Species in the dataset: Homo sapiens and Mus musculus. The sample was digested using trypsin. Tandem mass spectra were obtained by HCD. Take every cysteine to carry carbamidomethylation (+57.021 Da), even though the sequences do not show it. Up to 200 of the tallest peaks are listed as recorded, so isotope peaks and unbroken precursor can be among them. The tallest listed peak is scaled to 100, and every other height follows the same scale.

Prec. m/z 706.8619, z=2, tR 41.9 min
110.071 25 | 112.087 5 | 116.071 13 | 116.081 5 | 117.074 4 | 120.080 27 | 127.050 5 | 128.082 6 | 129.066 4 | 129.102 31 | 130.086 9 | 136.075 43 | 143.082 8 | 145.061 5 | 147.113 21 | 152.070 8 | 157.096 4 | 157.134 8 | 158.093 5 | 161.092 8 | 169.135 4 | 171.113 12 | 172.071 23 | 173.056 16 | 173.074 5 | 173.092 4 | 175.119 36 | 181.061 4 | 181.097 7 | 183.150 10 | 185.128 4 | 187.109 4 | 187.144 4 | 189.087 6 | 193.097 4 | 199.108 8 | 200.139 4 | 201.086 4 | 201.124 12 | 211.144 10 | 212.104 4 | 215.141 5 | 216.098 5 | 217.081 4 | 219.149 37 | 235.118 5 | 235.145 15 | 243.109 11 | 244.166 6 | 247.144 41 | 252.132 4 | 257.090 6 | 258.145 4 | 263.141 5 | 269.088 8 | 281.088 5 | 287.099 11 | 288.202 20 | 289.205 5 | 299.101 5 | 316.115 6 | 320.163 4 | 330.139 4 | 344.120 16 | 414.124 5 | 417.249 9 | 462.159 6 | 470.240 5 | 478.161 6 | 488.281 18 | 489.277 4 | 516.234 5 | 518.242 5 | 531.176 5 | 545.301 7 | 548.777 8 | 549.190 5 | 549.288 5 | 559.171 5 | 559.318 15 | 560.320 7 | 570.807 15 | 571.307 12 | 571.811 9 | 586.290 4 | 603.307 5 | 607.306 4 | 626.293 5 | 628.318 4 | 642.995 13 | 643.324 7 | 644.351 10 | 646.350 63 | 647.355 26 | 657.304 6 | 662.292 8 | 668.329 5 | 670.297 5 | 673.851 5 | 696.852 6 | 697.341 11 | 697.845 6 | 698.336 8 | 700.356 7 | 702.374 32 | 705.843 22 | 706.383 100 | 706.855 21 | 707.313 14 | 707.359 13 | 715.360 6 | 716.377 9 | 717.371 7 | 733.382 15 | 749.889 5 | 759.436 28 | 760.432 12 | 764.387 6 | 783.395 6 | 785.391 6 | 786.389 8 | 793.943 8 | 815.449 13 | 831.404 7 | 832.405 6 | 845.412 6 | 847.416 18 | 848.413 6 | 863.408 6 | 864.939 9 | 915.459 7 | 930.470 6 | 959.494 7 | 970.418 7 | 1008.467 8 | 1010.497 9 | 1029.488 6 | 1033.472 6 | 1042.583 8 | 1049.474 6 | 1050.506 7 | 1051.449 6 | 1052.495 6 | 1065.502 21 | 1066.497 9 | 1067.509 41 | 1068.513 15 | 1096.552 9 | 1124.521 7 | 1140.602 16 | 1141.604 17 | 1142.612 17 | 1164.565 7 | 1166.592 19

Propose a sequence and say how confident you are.
* VFVGYNSTGAELR (0.99)

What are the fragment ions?
112.087 is imm. R-NH3 | 120.080 is imm. F | 136.075 is imm. Y | 158.093 is y1-NH3 | 175.119 is y1 | 219.149 is a2 | 247.144 is b2 | 288.202 is y2 | 289.205 is y2 M+1 | 417.249 is y3 | 488.281 is y4 | 545.301 is y5 | 646.350 is y6 | 647.355 is y6 M+1 | 733.382 is y7 | 847.416 is y8 | 848.413 is y8 M+1 | 1010.497 is y9 | 1067.509 is y10 | 1068.513 is y10 M+1 | 1166.592 is y11

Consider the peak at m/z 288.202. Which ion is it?
For m/z 288.202, the assignment is y2: the last 2 residues (LR), charge 1+.

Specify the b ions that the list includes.
b2.

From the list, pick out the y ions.
y1, y2, y3, y4, y5, y6, y7, y8, y9, y10 and y11.

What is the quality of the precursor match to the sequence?
The mass error is -0.2 ppm, as the calculated m/z is 706.8621.